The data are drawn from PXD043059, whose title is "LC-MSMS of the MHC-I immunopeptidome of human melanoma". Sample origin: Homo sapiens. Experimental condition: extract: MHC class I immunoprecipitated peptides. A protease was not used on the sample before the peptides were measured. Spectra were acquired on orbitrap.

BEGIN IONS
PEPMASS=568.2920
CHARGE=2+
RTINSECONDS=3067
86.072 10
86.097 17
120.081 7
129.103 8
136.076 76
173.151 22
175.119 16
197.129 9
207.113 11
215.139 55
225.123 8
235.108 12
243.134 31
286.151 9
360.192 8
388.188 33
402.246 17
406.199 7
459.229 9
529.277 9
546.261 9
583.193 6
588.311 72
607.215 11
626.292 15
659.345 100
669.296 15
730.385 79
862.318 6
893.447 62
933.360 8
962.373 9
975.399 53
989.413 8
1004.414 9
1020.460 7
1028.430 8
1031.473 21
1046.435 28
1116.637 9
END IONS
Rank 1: ELYAAGENRL (very strong)
Share of listed intensity explained: 65%
Cleavages seen: 5 of 9
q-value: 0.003
Precursor neutral mass: 1134.569 Da
Residues whose order the peaks leave open: E1-L2, G6-E7, N8-L10
Matched peaks: 659.35 = y6; 730.39 = y7; 136.08 = imm Y; 588.31 = y5; 893.45 = y8; 215.14 = a2; 388.19 = b3-H2O; 243.13 = b2; 86.10 = imm L/I; 402.25 = y3; 235.11 = int(YA); 207.11 = int(YA-CO); 459.23 = b4-H2O; 225.12 = b2-H2O; 406.20 = b3